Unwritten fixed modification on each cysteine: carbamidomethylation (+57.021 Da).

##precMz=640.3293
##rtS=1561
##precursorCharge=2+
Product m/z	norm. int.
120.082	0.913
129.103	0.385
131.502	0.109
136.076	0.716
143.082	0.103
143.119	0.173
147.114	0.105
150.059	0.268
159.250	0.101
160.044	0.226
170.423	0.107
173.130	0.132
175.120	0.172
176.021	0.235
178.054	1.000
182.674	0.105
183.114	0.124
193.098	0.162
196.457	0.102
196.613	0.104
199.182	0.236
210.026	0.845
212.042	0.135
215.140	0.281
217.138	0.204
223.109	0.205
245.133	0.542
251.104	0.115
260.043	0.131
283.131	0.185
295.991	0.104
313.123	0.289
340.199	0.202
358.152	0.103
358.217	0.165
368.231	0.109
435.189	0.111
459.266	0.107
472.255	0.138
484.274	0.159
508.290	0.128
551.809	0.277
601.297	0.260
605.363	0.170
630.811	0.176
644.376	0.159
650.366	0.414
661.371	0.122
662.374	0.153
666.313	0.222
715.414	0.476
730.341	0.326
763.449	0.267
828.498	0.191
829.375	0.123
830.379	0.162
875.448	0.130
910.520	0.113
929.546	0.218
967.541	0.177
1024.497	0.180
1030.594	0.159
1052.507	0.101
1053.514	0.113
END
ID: AAIKEHLFGYM, 0.99
PTMs: none
Elemental formula: C60H90N14O15S
Monoisotopic mass: 1278.6431 Da
Matched intensity: 26%
Bonds covered: 7 of 10
Protein: Hemerythrin HHE cation binding domain protein (KsCSTR_40340, Q1Q7N9)
Termini: one end was not made by the enzyme
Order not fixed by the main ion series: K4-H6
Interpreted peaks: {"y1": 150.059, "y2": 313.123, "y8": 1024.497, "b2": 143.082, "b6": 650.366, "b7": 763.449, "b8": 910.520, "b9": 967.541, "b9(2+)": 484.274, "internal IKEH": 508.290, "F immonium": 120.082, "Y immonium": 136.076}

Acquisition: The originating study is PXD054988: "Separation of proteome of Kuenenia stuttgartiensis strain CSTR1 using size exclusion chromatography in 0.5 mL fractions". Sampled organism(s): Candidatus Kuenenia stuttgartensis. Sample conditions: run type: fraction series; strain: CSTR1; material: cell extract; extract: size exclusion fraction F18 (0.5 mL); fraction: F18. Digest: trypsin. The measurements used Orbitrap Fusion as the mass spectrometer and HCD for fragmentation.